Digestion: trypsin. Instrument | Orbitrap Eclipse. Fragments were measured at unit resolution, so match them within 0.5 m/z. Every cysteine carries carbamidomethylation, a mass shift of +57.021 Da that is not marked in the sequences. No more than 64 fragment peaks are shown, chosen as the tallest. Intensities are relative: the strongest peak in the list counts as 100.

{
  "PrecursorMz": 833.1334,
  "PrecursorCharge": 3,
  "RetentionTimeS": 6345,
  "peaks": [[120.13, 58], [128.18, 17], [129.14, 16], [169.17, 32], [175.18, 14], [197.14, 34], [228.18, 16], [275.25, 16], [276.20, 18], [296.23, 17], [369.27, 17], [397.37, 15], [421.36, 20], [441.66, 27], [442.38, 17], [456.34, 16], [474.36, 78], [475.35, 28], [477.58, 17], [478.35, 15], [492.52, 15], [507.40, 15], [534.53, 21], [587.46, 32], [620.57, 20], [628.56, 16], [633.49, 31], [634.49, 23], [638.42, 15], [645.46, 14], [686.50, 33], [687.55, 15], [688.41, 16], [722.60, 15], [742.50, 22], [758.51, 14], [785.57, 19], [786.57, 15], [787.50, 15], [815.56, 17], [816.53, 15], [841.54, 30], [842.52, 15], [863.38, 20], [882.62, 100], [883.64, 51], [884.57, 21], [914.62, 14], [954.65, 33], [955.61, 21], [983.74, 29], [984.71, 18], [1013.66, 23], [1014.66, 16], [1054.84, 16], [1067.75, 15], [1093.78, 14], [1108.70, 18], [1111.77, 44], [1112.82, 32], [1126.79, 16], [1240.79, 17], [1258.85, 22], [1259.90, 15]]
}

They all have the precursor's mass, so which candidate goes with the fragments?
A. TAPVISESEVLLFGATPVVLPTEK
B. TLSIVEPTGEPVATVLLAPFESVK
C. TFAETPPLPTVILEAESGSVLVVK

Candidate A: TAPVISESEVLLFGATPVVLPTEK.

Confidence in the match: confident, 99%
Peak assignments: 120.13 -> Imm-F; 276.20 -> y2; 369.27 -> b4; 456.34 -> y4-H2O; 474.36 -> y4; 475.35 -> y4 isotope; 492.52 -> y9++; 587.46 -> y5; 620.57 -> b12++; 686.50 -> y6; 687.55 -> y6 isotope; 722.60 -> b14++; 785.57 -> y7; 882.62 -> y8; 883.64 -> y8 isotope; 914.62 -> b9; 983.74 -> y9; 984.71 -> y9 isotope; 1013.66 -> b10; 1014.66 -> b10 isotope; 1054.84 -> y10; 1093.78 -> y11-H2O; 1108.70 -> b11-H2O; 1111.77 -> y11; 1112.82 -> y11 isotope; 1126.79 -> b11; 1240.79 -> y12-H2O; 1258.85 -> y12; 1259.90 -> y12 isotope